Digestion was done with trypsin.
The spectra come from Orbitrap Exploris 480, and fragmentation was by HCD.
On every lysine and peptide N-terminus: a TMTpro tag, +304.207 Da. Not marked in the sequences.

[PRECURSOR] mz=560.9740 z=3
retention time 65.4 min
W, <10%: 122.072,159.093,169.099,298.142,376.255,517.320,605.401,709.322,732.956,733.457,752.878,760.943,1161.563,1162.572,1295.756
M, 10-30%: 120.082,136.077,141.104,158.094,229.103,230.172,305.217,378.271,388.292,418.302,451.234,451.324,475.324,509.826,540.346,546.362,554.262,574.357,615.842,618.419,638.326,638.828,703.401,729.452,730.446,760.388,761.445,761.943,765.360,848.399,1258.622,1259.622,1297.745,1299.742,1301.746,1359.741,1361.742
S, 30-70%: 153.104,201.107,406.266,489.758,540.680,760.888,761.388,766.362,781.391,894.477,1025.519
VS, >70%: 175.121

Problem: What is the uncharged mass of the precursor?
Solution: 1679.900 Da, from (m/z − 1.00728) × 3.

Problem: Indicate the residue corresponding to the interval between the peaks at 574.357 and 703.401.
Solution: Taking the difference yields 129.044, in agreement with glutamate (E), residue mass 129.043.

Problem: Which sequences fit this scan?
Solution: TPAEIREEFER (firm, 99%)

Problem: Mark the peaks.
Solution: 120.08 [imm F], 158.09 [y1-NH3], 175.12 [y1], 298.14 [internal PAE], 305.22 [whole tag], 378.27 [a1], 406.27 [b1], 451.23 [y3], 475.32 [a2], 489.76 [y7 2+], 546.36 [a3], 574.36 [b3], 615.84 [b8 2+], 638.33 [y10 2+], 638.83 [y10 2+ iso1], 703.40 [b4], 709.32 [y5], 848.40 [y6-NH3], 1161.56 [y9-NH3], 1162.57 [y9-NH3 iso1], 1258.62 [y10-NH3], 1359.74 [b9-H2O]

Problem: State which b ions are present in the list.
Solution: b1, b3, b4 and b8.

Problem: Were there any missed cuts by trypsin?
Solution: Missed cleavage count: 1; located after R6.

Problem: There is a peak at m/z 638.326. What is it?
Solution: m/z 638.326 is y10 2+: the last 10 residues (PAEIREEFER), charge 2+.